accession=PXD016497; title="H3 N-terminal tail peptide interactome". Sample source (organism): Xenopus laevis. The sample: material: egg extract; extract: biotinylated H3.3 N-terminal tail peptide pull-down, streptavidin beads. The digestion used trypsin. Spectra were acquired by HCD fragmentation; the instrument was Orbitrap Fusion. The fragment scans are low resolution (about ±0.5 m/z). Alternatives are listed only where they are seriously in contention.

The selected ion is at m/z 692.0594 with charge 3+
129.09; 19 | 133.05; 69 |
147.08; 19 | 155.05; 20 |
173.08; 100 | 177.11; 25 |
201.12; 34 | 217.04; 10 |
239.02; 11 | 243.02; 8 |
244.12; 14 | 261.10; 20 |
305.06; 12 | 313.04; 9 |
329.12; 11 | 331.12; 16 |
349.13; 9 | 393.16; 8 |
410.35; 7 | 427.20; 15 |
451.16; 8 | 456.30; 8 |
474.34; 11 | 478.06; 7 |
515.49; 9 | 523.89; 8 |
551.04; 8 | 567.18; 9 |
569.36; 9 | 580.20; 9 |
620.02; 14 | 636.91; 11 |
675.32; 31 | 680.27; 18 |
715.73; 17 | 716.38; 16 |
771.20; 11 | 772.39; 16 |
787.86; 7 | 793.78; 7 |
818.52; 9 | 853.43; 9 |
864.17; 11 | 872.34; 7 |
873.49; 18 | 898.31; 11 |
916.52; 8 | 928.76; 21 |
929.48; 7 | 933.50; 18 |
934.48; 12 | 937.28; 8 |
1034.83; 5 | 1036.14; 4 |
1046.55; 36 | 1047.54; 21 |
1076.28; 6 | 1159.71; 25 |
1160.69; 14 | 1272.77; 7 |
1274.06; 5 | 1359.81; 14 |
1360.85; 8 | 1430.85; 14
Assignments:
147.08	y1
474.34	y4
818.52	y7
933.50	y8
1046.55	y9
523.89	y9++
1159.71	y10
580.20	y10++
1272.77	y11
636.91	y11++
1359.81	y12
680.27	y12++
1430.85	y13
715.73	y13++
772.39	y14++
873.49	y16++
201.12	b2
329.12	b3
129.09	y1-H2O
456.30	y4-H2O
916.52	y8-NH3
928.76	y17-H2O++
427.20	b4-NH3
173.08	a2
934.48	y8 13C
1047.54	y9 13C
1160.69	y10 13C
1360.85	y12 13C
Proposed peptides: {"SLQDSLASLILDTKDLTIK": 0.99}
Mods: none; Calculated mass: 2073.1569 Da; Share of listed intensity explained: 54%; Backbone bonds with an ion: 12 of 18; Protein match: Leukotriene A-4 hydrolase (lta4h.L, Q6IP81); Measured neutral mass: 2073.156 Da; Order not fixed by the main ion series: S1-L2, D4-S5, T13-D15, L16-I18